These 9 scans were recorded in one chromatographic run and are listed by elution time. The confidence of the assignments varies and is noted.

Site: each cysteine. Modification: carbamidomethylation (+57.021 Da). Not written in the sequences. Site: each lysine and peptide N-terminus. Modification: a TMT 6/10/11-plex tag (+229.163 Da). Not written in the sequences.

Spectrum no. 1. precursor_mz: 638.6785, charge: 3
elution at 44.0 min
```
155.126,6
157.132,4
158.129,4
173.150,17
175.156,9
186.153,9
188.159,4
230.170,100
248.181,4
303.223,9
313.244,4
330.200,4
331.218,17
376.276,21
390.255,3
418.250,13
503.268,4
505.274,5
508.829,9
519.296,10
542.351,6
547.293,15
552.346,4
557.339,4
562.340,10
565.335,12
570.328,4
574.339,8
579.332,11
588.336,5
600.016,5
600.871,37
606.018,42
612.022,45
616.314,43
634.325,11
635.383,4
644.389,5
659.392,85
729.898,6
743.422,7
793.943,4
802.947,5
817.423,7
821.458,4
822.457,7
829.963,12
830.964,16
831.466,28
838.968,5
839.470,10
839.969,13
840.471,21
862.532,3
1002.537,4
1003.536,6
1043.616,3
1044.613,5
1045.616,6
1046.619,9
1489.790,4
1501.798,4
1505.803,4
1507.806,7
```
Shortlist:
* TSES(+79.97)PSKPGEK [very strong, 98%]
PTMs: phosphorylation on S4
Chemical formula: C71[13C]12H140N16[15N]3O29P
Cleavages seen: 9 of 10
Ion assignments:
m/z 376.276: y1
m/z 562.340: y3
m/z 659.392: y4
m/z 330.200: y4++
m/z 508.829: y5++
m/z 552.346: y6++
m/z 600.871: y7++
m/z 331.218: b1
m/z 418.250: b2
m/z 547.293: b3
m/z 635.383: y8-H3PO4++
m/z 743.422: y10-H3PO4++
m/z 616.314: b4-H3PO4
m/z 579.332: b7-H3PO4++
m/z 303.223: a1
m/z 390.255: a2
m/z 519.296: a3
m/z 606.018: prec-H3PO4+++
m/z 542.351: internal-PSK
m/z 230.170: tag ion

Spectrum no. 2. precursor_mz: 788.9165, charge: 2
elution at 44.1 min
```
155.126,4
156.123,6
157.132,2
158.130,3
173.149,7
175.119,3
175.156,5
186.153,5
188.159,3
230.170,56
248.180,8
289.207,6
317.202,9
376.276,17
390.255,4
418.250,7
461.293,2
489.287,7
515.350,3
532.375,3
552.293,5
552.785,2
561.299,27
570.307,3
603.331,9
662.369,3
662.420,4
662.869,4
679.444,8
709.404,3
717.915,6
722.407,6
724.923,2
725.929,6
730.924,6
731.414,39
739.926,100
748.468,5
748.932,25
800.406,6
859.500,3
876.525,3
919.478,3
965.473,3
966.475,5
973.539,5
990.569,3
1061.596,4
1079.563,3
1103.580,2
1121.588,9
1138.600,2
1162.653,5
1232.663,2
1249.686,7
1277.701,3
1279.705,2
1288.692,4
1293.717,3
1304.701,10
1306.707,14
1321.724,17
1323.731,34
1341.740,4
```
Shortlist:
* STANQS(+79.97)FRK [very strong, 99%]
PTMs: phosphorylation on S6
Chemical formula: C59[13C]8H112N17[15N]2O22P
Cleavages seen: 7 of 8
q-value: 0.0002
Ion assignments:
m/z 376.276: y1
m/z 532.375: y2
m/z 679.444: y3
m/z 317.202: b1
m/z 418.250: b2
m/z 489.287: b3
m/z 603.331: b4
m/z 515.350: y2-NH3
m/z 662.420: y3-NH3
m/z 748.468: y4-H3PO4
m/z 876.525: y5-H3PO4
m/z 990.569: y6-H3PO4
m/z 1061.596: y7-H3PO4
m/z 1162.653: y8-H3PO4
m/z 800.406: b6-H3PO4
m/z 1103.580: b8-H3PO4
m/z 552.293: b8-H3PO4++
m/z 289.207: a1
m/z 390.255: a2
m/z 461.293: a3
m/z 739.926: prec-H3PO4++
m/z 230.170: tag ion

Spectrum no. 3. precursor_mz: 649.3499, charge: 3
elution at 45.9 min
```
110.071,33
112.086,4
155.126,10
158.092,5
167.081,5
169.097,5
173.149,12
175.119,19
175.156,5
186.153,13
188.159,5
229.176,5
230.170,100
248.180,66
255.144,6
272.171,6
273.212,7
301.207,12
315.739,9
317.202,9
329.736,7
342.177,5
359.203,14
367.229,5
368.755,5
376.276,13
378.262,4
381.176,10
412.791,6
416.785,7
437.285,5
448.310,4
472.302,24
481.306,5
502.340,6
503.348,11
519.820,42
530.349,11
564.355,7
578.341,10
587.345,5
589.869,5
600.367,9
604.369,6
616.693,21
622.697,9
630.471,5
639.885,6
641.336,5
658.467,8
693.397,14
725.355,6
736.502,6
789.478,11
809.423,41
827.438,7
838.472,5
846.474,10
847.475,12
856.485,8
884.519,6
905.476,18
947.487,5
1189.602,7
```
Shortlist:
* SVSKT(+79.97)PDESTK [moderate, 75%]
* SVS(+79.97)KTPDESTK [very weak, 15%]
Ion assignments, taking the likeliest candidate:
m/z 376.276: y1
m/z 564.355: y3
m/z 693.397: y4
m/z 905.476: y6
m/z 317.202: b1
m/z 472.302: b5-H3PO4++
m/z 578.341: b7-H3PO4++
m/z 616.693: prec-H3PO4+++
m/z 230.170: tag ion

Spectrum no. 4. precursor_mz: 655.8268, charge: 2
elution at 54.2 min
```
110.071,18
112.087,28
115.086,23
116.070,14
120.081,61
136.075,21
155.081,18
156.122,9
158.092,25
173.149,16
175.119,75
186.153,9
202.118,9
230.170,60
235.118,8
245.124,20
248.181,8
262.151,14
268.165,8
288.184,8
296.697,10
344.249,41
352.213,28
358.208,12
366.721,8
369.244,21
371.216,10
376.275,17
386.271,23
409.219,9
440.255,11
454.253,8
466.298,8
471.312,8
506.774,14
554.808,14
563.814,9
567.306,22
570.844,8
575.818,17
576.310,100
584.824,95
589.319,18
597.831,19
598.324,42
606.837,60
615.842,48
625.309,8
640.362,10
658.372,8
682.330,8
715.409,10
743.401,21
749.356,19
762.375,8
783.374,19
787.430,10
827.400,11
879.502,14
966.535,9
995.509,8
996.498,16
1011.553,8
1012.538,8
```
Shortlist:
* RTTS(+79.97)FFSR [moderate, 75%]
* RTT(+79.97)SFFSR [very weak, 10%]
* RT(+79.97)TSFFSR [very weak, 10%]
Ion assignments, taking the likeliest candidate:
m/z 175.119: y1
m/z 262.151: y2
m/z 409.219: y3
m/z 386.271: b1
m/z 158.092: y1-NH3
m/z 245.124: y2-NH3
m/z 625.309: y5-H3PO4
m/z 827.400: y7-H3PO4
m/z 606.837: prec-H3PO4++
m/z 112.087: imm. R-NH3
m/z 120.081: imm. F
m/z 230.170: tag ion

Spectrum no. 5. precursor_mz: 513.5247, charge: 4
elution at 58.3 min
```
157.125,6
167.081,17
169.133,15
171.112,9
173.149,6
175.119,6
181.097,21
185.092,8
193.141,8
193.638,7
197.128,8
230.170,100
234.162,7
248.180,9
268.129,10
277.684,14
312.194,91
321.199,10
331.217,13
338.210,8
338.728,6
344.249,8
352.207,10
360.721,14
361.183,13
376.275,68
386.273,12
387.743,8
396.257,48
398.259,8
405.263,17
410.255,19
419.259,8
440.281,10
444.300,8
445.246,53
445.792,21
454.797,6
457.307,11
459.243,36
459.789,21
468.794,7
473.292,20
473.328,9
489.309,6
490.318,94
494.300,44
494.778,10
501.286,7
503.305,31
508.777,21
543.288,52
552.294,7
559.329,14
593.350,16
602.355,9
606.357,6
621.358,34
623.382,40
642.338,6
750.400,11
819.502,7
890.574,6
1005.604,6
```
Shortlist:
* RAPS(+79.97)PVVSPTEMNK [very strong, 99%]
PTMs: phosphorylation on S4
Chemical formula: C80[13C]8H150N21[15N]2O28PS
Cleavages seen: 11 of 13
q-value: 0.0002
Ion assignments:
m/z 376.275: y1
m/z 490.318: y2
m/z 621.358: y3
m/z 750.400: y4
m/z 386.273: b1
m/z 193.638: b1++
m/z 457.307: b2
m/z 277.684: b3++
m/z 361.183: b4++
m/z 459.243: b6++
m/z 508.777: b7++
m/z 552.294: b8++
m/z 473.292: y2-NH3
m/z 440.281: b2-NH3
m/z 623.382: b4-H3PO4
m/z 312.194: b4-H3PO4++
m/z 360.721: b5-H3PO4++
m/z 819.502: b6-H3PO4
m/z 410.255: b6-H3PO4++
m/z 459.789: b7-H3PO4++
m/z 1005.604: b8-H3PO4
m/z 503.305: b8-H3PO4++
m/z 543.288: b8-H2O++
m/z 602.355: b10-H3PO4++
m/z 642.338: b10-H2O++
m/z 167.081: internal-SP-H2O
m/z 169.133: internal-PV-CO
m/z 185.092: internal-SP
m/z 197.128: internal-PV
m/z 230.170: tag ion

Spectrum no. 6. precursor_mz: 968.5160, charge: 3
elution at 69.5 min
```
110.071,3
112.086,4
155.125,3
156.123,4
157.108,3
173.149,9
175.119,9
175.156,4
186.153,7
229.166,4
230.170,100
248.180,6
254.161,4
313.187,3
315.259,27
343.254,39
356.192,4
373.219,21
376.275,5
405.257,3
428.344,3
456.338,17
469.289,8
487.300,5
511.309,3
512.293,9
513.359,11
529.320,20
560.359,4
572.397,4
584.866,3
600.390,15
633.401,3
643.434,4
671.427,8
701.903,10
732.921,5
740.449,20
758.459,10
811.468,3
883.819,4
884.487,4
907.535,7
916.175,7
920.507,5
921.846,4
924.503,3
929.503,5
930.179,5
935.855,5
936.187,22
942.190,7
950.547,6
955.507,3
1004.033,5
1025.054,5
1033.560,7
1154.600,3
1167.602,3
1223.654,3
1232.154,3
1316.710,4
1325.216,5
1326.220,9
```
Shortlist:
* ILGSAS(+79.97)PEEEQEKPILDRPTR [very strong, 99%]
PTMs: phosphorylation on S6
Chemical formula: C117[13C]8H210N31[15N]2O43P
Cleavages seen: 10 of 20
Ion assignments:
m/z 175.119: y1
m/z 373.219: y3
m/z 529.320: y4
m/z 920.507: y13++
m/z 1033.560: y15++
m/z 343.254: b1
m/z 456.338: b2
m/z 513.359: b3
m/z 600.390: b4
m/z 671.427: b5
m/z 157.108: y1-H2O
m/z 356.192: y3-NH3
m/z 511.309: y4-H2O
m/z 512.293: y4-NH3
m/z 950.547: y8-NH3
m/z 1232.154: y20-H3PO4++
m/z 740.449: b6-H3PO4
m/z 315.259: a1
m/z 428.344: a2
m/z 572.397: a4
m/z 643.434: a5
m/z 935.855: prec-H3PO4+++
m/z 254.161: internal-RP
m/z 112.086: imm. R-NH3
m/z 230.170: tag ion

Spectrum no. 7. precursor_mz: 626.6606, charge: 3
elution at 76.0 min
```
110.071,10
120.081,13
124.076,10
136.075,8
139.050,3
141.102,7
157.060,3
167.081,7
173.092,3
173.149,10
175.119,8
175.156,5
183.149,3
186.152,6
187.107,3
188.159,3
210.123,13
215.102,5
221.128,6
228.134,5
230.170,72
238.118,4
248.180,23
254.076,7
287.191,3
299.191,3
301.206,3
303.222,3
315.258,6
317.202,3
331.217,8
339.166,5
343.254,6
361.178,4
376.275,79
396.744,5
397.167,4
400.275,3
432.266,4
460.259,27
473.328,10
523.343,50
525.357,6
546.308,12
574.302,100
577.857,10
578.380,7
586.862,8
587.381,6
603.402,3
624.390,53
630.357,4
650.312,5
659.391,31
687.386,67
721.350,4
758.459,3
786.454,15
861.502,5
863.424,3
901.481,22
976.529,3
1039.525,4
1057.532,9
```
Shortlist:
* TENLVDSS(+79.97)VTFK [weak, 55%]
* TENLVDS(+79.97)SVTFK [weak, 40%]
Ion assignments, taking the likeliest candidate:
m/z 376.275: y1
m/z 523.343: y2
m/z 624.390: y3
m/z 331.217: b1
m/z 460.259: b2
m/z 574.302: b3
m/z 687.386: b4
m/z 786.454: b5
m/z 901.481: b6
m/z 396.744: y5-H3PO4++
m/z 1057.532: b8-H3PO4
m/z 303.222: a1
m/z 432.266: a2
m/z 546.308: a3
m/z 659.391: a4
m/z 758.459: a5
m/z 187.107: internal-VD-CO
m/z 215.102: internal-VD
m/z 228.134: internal-NL
m/z 120.081: imm. F
m/z 230.170: tag ion

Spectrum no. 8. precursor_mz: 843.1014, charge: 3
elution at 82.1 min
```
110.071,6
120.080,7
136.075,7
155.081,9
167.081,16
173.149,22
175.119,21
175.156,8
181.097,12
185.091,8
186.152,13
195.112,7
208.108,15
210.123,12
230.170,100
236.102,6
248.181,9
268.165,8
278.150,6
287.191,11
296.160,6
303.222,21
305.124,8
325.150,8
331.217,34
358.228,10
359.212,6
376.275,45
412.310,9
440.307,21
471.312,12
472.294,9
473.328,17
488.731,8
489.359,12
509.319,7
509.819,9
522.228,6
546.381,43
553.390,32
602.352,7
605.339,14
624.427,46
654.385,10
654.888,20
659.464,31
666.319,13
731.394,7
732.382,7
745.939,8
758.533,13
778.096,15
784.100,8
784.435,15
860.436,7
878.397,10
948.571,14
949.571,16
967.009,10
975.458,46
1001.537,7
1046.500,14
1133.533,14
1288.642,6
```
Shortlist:
* QLMEQDASSS(+79.97)PSAQVIGLK [weak, 55%]
* QLMEQDAS(+79.97)SSPSAQVIGLK [very weak, 20%]
* QLMEQDASS(+79.97)SPSAQVIGLK [very weak, 15%]
* QLMEQDASSSPS(+79.97)AQVIGLK [very weak, 10%]
Ion assignments, taking the likeliest candidate:
m/z 376.275: y1
m/z 489.359: y2
m/z 546.381: y3
m/z 659.464: y4
m/z 758.533: y5
m/z 358.228: b1
m/z 471.312: b2
m/z 602.352: b3
m/z 731.394: b4
m/z 230.170: tag ion

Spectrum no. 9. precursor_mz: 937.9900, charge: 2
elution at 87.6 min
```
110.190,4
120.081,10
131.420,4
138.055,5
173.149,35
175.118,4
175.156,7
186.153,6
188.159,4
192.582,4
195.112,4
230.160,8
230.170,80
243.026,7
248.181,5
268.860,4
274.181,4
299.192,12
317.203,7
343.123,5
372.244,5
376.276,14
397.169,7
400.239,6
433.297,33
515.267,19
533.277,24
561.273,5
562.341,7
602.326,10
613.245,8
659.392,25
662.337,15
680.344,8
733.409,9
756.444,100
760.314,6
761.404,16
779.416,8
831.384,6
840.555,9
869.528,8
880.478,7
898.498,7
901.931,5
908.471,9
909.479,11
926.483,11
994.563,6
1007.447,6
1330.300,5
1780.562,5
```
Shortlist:
* S(+79.97)TDFVFIPPEGK [moderate, 80%]
* ST(+79.97)DFVFIPPEGK [very weak, 15%]
Ion assignments, taking the likeliest candidate:
m/z 376.276: y1
m/z 433.297: y2
m/z 562.341: y3
m/z 659.392: y4
m/z 756.444: y5
m/z 869.528: y6
m/z 397.169: b1
m/z 613.245: b3
m/z 760.314: b4
m/z 400.239: b2-H3PO4
m/z 515.267: b3-H3PO4
m/z 662.337: b4-H3PO4
m/z 761.404: b5-H3PO4
m/z 908.471: b6-H3PO4
m/z 195.112: internal-PP
m/z 120.081: imm. F
m/z 230.170: tag ion
m/z 909.479: b6-H3PO4 isotope

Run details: organism=Homo sapiens. Four biliary tract cancer cell lines were treated with the LAT1-specific inhibitor JPH203 to examine changes in protein expression and phosphorylation signalling. Treated and control samples of each cell line were labelled with tandem mass tags and analysed as whole proteome and as IMAC-enriched phosphoproteome, each labelled set split into several fractions. The sample: strain: HuCCT1; material: biliary tract cancer cells; extract: IMAC phosphopeptide enrichment. The digest was prepared with trypsin. Recorded on Q Exactive.